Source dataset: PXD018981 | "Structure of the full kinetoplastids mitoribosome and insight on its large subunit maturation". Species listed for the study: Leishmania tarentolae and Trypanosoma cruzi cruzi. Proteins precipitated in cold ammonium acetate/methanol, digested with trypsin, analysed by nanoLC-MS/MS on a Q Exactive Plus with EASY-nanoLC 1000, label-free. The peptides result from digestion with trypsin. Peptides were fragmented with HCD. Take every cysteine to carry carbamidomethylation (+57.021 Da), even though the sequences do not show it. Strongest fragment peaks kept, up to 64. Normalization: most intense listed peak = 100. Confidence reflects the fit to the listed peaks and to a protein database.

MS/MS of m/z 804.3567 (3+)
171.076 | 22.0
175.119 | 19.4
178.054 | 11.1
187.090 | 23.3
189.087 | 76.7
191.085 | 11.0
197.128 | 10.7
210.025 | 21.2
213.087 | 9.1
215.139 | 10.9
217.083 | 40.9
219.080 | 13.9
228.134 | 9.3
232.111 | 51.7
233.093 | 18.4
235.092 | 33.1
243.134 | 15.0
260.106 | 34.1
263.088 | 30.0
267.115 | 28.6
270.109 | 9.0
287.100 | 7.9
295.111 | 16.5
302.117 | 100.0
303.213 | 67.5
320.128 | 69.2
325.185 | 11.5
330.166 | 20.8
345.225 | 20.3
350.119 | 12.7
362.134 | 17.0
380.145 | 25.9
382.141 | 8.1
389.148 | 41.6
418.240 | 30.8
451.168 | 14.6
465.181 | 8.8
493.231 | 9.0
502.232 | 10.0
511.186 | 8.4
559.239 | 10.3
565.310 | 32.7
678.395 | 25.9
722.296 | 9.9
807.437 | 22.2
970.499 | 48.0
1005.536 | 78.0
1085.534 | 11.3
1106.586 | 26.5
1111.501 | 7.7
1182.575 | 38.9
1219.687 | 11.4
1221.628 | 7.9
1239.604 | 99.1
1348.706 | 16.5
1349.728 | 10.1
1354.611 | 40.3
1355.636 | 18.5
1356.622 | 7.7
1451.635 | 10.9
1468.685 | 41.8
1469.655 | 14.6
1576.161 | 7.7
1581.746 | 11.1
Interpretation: TSMMYSELNN(deam)GPDYELFDRK (98%)
Bond coverage: 14 of 19
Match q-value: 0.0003
Protein's organism: Leishmania tarentolae
Ions assigned:
| m/z | ion |
|---|---|
| 171.076 | b2-H2O |
| 189.087 | b2 |
| 191.085 | int(SM-CO) |
| 213.087 | int(PD) |
| 215.139 | int(EL-CO) |
| 217.083 | int(SE) |
| 219.080 | int(SM) |
| 228.134 | int(LN) |
| 235.092 | int(MM-CO) |
| 243.134 | int(EL) |
| 263.088 | int(MM) |
| 267.115 | int(MY-CO) |
| 270.109 | int(N(deam)GP) |
| 287.100 | int(NN(deam)G) |
| 295.111 | int(MY) |
| 302.117 | b3-H2O |
| 303.213 | y2 |
| 320.128 | b3 |
| 330.166 | int(SEL) |
| 350.119 | int(SMM) |
| 362.134 | int(YSE-H2O) |
| 380.145 | int(YSE) |
| 382.141 | int(MYS) |
| 418.240 | y3 |
| 451.168 | b4 |
| 493.231 | int(YSEL) |
| 511.186 | int(MYSE) |
| 565.310 | y4 |
| 678.395 | y5 |
| 807.437 | y6 |
| 970.499 | y7 |
| 1085.534 | y8 |
| 1182.575 | y9 |
| 1239.604 | y10 |
| 1451.635 | y12-NH3 |
| 1468.685 | y12 |
| 1581.746 | y13 |